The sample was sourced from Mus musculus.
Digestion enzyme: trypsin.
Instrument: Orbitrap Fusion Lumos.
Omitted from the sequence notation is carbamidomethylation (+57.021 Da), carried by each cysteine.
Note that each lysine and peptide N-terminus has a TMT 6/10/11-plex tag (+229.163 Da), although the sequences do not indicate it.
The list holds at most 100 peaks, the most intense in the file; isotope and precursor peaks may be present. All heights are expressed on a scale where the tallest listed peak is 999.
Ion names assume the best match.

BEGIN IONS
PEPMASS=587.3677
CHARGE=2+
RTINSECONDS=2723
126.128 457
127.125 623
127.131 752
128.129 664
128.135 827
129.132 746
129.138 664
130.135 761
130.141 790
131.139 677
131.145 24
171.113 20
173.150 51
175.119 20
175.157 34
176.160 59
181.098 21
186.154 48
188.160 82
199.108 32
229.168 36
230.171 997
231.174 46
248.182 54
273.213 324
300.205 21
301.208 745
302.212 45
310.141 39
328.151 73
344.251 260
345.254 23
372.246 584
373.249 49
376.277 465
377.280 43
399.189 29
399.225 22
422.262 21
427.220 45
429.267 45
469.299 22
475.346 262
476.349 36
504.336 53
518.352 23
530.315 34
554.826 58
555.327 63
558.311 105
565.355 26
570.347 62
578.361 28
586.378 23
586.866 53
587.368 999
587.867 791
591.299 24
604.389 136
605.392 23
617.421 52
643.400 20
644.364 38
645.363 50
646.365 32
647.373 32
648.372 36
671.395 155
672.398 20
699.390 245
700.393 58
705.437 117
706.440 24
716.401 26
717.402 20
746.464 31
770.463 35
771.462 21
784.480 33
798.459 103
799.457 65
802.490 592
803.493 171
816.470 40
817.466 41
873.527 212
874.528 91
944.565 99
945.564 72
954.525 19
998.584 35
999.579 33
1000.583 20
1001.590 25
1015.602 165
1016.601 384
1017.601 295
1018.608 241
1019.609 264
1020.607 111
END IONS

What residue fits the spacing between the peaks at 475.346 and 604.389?
The match is glutamate (E): gap 129.043, residue mass 129.043.

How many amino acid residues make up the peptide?
Its length is 7 residues.

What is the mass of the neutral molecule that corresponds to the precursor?
Mass (neutral) 1172.721 Da, computed as (m/z − 1.00728) × 2.

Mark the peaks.
376.277: y1 +K
475.346: y2 +V
604.389: y3 +E
705.437: y4 +T
802.490: y5 +P
873.527: y6 +A
301.208: b1 +A
372.246: b2 +A
469.299: b3 +P
570.347: b4 +T
699.390: b5 +E
798.459: b6 +V
586.378: y3-H2O
784.480: y5-H2O
273.213: a1
344.251: a2
671.395: a5
770.463: a6
578.361: precursor-H2O^2
587.368: precursor^2
171.113: PT-CO internal
181.098: PT-H2O internal
199.108: PT internal
310.141: PTE-H2O internal
328.151: PTE internal
399.189: APTE internal
427.220: PTEV internal
230.171: whole tag
126.128: reporter ion
127.125: reporter ion
127.131: reporter ion
128.129: reporter ion
128.135: reporter ion
129.132: reporter ion
129.138: reporter ion
130.135: reporter ion
130.141: reporter ion
131.139: reporter ion
131.145: reporter ion
231.174: whole tag iso1
302.212: b1 iso1
345.254: a2 iso1
373.249: b2 iso1
377.280: y1 iso1
476.349: y2 iso1
587.867: precursor^2 iso1
605.392: y3 iso1
672.398: a5 iso1
700.393: b5 iso1
706.440: y4 iso1
771.462: a6 iso1
799.457: b6 iso1
803.493: y5 iso1
874.528: y6 iso1

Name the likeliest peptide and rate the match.
AAPTEVK
Confidence in the match: 99%